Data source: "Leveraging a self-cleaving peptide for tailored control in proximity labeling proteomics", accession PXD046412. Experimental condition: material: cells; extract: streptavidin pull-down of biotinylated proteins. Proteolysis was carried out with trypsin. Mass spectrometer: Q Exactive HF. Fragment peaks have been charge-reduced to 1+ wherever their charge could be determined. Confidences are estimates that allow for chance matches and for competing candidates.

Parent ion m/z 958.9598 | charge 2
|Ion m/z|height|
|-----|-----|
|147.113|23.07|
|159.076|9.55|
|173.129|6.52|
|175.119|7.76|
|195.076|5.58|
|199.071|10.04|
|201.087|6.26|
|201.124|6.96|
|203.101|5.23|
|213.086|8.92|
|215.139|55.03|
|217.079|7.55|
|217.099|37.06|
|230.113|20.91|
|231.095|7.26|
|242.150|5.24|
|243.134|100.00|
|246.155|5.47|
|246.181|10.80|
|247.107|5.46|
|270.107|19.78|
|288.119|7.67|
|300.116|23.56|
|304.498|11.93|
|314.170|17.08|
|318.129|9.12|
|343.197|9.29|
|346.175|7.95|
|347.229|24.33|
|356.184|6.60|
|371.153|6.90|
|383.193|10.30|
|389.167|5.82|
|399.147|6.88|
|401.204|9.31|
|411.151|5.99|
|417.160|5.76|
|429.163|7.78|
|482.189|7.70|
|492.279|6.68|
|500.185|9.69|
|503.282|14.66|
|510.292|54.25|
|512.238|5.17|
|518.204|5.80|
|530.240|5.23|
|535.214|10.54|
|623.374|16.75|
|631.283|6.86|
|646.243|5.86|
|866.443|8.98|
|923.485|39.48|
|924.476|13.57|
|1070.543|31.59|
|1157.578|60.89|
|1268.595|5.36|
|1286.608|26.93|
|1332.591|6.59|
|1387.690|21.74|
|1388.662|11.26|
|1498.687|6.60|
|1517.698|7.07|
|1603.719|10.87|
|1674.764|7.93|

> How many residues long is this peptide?
Residues: 17.

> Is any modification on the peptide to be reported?
No reportable modification.

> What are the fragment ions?
147.113 y1 +K, 246.181 y2 +V, 347.229 y3 +T, 510.292 y4 +Y, 623.374 y5 +I, 923.485 y8 +GNE, 1070.543 y9 +F, 1157.578 y10 +S, 1286.608 y11 +E, 1387.690 y12 +T, 1603.719 y14 +SE, 1674.764 y15 +A, 243.134 b2 +LE, 314.170 b3 +A, 401.204 b4 +S, 530.240 b5 +E, 631.283 b6 +T, 492.279 y4-H2O, 1268.595 y11-H2O, 1498.687 y13-H2O, 383.193 b4-H2O, 512.238 b5-H2O, 215.139 a2, 159.076 internal-AS, 173.129 internal-TV-CO, 199.071 internal-SE-H2O, 201.087 internal-EA, 201.124 internal-TV, 203.101 internal-ET-CO, 213.086 internal-ET-H2O, 217.079 internal-SE, 231.095 internal-ET, 270.107 internal-EAS-H2O, 288.119 internal-EAS, 300.116 internal-SET-H2O, 318.129 internal-SET, 389.167 internal-ASET, 417.160 internal-EASE

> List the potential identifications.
{"LEASETESFGNEIYTVK": "high, 99%"}

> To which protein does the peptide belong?
mRNA cap guanine-N(7) methyltransferase (RNMT, O43148), residues 328 to 344.